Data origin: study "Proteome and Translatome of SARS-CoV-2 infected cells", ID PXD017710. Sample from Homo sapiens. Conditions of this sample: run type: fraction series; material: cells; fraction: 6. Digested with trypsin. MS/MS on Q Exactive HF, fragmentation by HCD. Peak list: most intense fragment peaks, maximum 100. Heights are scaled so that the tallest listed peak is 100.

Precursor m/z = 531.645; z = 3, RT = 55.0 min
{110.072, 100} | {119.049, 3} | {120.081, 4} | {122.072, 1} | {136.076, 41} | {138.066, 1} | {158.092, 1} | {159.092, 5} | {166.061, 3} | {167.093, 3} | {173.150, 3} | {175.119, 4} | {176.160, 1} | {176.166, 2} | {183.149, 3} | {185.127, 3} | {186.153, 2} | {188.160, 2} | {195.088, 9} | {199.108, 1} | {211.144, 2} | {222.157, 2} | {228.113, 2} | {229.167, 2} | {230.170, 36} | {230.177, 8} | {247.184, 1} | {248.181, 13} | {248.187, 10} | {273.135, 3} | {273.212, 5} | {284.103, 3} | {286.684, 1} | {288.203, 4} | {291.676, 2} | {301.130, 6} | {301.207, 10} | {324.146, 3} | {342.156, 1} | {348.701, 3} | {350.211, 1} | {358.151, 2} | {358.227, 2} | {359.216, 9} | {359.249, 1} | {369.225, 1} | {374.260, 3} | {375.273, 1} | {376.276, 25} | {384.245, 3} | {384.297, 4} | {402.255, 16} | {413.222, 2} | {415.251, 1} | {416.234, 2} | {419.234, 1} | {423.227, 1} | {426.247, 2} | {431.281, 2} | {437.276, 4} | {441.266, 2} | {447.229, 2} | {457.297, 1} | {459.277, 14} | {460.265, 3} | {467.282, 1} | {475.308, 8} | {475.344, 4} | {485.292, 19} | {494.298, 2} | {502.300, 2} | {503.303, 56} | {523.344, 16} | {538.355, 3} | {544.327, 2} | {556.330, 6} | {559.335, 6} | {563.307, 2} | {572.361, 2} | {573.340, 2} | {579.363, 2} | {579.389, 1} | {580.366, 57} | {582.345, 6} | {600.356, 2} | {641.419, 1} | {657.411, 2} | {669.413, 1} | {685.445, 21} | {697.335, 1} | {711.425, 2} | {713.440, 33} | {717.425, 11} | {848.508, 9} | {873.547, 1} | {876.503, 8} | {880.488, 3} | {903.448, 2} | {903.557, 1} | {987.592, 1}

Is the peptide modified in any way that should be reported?
Yes, namely a TMT 6/10/11-plex tag on the N-terminus and a TMT 6/10/11-plex tag on K10.

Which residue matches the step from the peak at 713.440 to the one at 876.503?
The difference is 163.063, which corresponds to tyrosine (Y), residue mass 163.063.

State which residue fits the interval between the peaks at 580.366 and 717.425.
The gap is 137.059, which matches histidine (H), residue mass 137.059.

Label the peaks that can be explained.
376.276: y1 +K(tmt)
523.344: y2 +F
580.366: y3 +G
717.425: y4 +H
359.216: y4++
880.488: y5 +Y
301.207: b1 +(tmt)-A
402.255: b2 +T
503.303: b3 +T
600.356: b4 +P
713.440: b5 +L
876.503: b6 +Y
359.249: y1-NH3
384.245: b2-H2O
485.292: b3-H2O
582.345: b4-H2O
273.212: a1
374.260: a2
475.308: a3
572.361: a4
685.445: a5
848.508: a6
167.093: internal HG-CO
183.149: internal PL-CO
195.088: internal HG
199.108: internal TP
211.144: internal PL
273.135: internal YH-CO
301.130: internal YH
342.156: internal HGF
358.151: internal YHG
110.072: immonium H
120.081: immonium F
136.076: immonium Y
230.170: intact tag

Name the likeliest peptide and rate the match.
(tmt)-ATTPLYHGFK(tmt)
Estimated confidence: 99%

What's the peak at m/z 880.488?
m/z 880.488: y5, the last 5 residues (YHGFK), charge 1+.

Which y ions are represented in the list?
y1, y2, y3, y4 and y5.